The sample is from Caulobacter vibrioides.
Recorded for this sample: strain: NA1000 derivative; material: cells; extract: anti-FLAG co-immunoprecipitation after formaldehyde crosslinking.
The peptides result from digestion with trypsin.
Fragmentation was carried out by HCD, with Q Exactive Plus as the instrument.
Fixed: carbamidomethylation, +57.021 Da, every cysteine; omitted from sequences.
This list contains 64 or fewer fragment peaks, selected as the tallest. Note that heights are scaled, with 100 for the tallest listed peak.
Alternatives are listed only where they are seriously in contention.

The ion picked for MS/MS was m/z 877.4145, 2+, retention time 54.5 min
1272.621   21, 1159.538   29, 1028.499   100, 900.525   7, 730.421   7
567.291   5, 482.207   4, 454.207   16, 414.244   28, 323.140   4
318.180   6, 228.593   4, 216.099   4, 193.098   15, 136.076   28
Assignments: 1028.499 y9; 1159.538 y10 +M; 1272.621 y11 +L; 482.207 b5; 454.207 a5; 318.180 int. GFL; 136.076 immonium Y
Best candidate: GGYGFLMPEEEALANR (weak)
Neutral mass: 1752.814 Da